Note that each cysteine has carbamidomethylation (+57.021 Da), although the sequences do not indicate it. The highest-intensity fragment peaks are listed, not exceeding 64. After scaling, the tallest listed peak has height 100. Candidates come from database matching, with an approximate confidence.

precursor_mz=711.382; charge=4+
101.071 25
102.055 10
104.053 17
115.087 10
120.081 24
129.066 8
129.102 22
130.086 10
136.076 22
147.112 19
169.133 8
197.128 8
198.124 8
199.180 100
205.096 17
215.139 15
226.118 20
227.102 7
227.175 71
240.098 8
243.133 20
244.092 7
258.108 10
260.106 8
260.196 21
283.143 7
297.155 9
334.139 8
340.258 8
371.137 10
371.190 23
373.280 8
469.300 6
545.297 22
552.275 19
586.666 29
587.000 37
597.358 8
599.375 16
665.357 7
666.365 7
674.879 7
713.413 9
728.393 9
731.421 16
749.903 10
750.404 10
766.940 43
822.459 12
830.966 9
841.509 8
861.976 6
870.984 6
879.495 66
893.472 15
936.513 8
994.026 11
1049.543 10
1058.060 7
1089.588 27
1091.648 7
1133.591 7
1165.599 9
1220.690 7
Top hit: IIIEQMQDNPQAIQEHLKNPEILK [confident]
Matched intensity: 76%
Protein match: Stress-induced-phosphoprotein 1 (LOC116296946, A0A6P8I070)
Residues the ladder does not order: H16-L17, P20-E21
Peak identities: 147.112 [y1] | 260.196 [y2] | 373.280 [y3] | 599.375 [y5] | 713.413 [y6] | 841.509 [y7] | 1091.648 [y9] | 1220.690 [y10] | 674.879 [y11++] | 731.421 [y12++] | 766.940 [y13++] | 830.966 [y14++] | 879.495 [y15++] | 586.666 [y15+++] | 936.513 [y16++] | 994.026 [y17++] | 1058.060 [y18++] | 227.175 [b2] | 340.258 [b3] | 469.300 [b4] | 597.358 [b5] | 728.393 [b6] | 129.102 [y1-H2O] | 130.086 [y1-NH3] | 666.365 [y11-NH3++] | 822.459 [y14-NH3++] | 870.984 [y15-NH3++] | 1049.543 [y18-NH3++] | 199.180 [a2] | 198.124 [int(PQ-CO)] | 215.139 [int(IE-CO)] | 226.118 [int(PQ)] | 227.102 [int(PE)] | 240.098 [int(EQ-H2O)] | 243.133 [int(IE)] | 244.092 [int(QD)] | 258.108 [int(EQ)] | 260.106 [int(QM)] | 297.155 [int(PQA)] | 371.190 [int(IEQ)] | 101.071 [imm Q] | 102.055 [imm E] | 104.053 [imm M] | 587.000 [y15+++ isotope]

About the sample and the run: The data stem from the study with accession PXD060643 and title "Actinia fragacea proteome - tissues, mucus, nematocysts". The sample under study is from Actinia fragacea. Sample conditions: material: nematocysts; extract: SDT buffer protein extract, trypsin digest. For digestion, trypsin was used. The instrument was Q Exactive HF.